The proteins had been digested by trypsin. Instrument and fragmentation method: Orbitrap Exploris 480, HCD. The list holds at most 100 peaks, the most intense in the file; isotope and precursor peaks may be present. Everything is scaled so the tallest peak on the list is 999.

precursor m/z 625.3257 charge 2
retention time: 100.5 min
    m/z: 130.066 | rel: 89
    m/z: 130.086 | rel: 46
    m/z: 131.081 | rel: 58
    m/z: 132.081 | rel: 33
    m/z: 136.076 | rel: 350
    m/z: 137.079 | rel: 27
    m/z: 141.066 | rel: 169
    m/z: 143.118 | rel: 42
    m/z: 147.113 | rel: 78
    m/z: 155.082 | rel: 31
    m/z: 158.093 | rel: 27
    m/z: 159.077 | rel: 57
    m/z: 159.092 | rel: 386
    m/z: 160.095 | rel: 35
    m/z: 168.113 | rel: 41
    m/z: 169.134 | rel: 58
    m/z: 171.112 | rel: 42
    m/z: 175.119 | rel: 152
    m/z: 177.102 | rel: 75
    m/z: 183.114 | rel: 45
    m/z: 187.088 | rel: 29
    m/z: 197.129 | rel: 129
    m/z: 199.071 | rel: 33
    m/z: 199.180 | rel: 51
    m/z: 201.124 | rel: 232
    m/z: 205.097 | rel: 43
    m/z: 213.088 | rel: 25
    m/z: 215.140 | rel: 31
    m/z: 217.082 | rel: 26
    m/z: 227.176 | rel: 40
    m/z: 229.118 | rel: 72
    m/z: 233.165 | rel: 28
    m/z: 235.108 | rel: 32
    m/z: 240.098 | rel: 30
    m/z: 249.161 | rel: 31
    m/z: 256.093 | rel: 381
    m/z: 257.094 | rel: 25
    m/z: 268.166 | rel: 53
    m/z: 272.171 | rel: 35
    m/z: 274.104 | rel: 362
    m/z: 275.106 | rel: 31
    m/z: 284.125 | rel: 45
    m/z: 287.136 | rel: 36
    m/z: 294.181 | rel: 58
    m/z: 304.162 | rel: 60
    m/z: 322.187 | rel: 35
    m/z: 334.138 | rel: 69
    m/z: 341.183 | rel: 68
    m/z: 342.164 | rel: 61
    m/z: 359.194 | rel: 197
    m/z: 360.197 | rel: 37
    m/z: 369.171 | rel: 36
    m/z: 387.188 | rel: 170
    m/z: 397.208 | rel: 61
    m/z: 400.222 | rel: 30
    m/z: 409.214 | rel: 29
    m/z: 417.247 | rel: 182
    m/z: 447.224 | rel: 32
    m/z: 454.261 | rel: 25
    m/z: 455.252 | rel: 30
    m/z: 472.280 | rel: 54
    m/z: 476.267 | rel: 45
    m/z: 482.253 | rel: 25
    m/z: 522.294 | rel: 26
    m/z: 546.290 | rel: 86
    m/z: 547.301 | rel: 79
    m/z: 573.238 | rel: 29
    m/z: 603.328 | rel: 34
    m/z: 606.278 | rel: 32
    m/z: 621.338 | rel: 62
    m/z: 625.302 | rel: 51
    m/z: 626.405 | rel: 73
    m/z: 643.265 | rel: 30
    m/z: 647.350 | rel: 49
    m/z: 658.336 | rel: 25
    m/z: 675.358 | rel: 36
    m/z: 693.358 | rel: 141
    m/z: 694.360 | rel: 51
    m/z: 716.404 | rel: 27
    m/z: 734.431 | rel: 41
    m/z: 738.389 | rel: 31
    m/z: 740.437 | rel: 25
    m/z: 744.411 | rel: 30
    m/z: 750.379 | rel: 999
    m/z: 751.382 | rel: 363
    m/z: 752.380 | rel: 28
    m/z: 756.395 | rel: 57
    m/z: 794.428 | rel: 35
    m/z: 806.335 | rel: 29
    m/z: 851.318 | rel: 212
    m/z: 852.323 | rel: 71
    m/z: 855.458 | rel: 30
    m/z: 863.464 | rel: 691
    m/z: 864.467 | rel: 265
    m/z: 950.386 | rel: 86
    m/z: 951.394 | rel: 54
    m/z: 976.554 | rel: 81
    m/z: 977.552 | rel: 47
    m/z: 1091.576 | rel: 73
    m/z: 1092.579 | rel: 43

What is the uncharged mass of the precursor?
Neutral mass = 2 × (m/z − 1.00728) = 1248.637 Da.

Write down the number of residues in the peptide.
11 residues.

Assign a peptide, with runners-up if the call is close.
1. GTDILGFEIRE [firm, 99%]

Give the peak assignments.
a2	131.081
b2-18	141.066
internal-LG-28	143.118
b2	159.077
internal-LG	171.112
internal-GF-28	177.102
internal-TD-18	199.071
internal-IL-28	199.180
internal-DI-28	201.124
internal-GF	205.097
internal-TD	217.082
internal-IL	227.176
internal-DI	229.118
b3-18	256.093
b3-18 iso1	257.094
b3	274.104
b3 iso1	275.106
y2-17	287.136
y2	304.162
internal-GFE	334.138
a4	359.194
a4 iso1	360.197
b4	387.188
y3-17	400.222
y3	417.247
internal-LGFE	447.224
y4	546.290
y5	693.358
y5 iso1	694.360
y6	750.379
y6 iso1	751.382
y6 iso2	752.380
y7	863.464
y7 iso1	864.467
y8	976.554
y8 iso1	977.552
y9	1091.576
y9 iso1	1092.579